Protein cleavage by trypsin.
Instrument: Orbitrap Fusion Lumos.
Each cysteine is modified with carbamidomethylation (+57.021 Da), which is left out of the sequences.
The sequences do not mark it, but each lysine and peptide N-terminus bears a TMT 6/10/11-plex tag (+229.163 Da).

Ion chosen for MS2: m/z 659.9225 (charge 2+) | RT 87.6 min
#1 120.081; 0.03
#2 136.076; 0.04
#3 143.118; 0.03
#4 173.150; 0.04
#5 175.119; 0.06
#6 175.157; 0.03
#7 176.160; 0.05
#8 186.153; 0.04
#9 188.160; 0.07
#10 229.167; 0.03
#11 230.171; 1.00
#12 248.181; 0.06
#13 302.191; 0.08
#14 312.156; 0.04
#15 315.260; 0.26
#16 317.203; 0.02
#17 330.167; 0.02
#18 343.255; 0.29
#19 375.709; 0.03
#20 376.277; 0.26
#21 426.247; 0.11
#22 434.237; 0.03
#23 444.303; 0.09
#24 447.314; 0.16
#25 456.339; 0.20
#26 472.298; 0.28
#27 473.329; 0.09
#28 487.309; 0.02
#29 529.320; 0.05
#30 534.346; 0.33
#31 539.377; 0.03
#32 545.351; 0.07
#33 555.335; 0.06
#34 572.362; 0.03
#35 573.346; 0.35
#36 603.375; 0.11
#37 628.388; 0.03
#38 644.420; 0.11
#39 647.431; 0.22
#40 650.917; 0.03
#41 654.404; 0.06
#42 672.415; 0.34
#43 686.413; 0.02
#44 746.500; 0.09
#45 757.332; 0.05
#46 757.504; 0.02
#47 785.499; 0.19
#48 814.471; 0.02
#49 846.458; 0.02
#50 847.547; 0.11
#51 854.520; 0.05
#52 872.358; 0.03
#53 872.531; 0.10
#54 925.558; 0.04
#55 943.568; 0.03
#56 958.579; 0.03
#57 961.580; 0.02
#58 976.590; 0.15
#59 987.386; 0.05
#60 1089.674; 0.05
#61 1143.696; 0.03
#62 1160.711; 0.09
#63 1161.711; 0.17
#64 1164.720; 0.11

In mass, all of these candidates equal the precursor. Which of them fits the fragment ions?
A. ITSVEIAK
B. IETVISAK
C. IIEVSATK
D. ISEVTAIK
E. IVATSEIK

B = IETVISAK.

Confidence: 99%
Fragment annotation:
376.277: y1
447.314: y2
534.346: y3
647.431: y4
746.500: y5
847.547: y6
976.590: y7
343.255: b1
472.298: b2
573.346: b3
672.415: b4
785.499: b5
872.531: b6
943.568: b7
958.579: y7-H2O
555.335: b3-H2O
654.404: b4-H2O
854.520: b6-H2O
925.558: b7-H2O
315.260: a1
444.303: a2
545.351: a3
644.420: a4
757.504: a5
650.917: precursor-H2O++
312.156: internal ETV-H2O
330.167: internal ETV
230.171: intact tag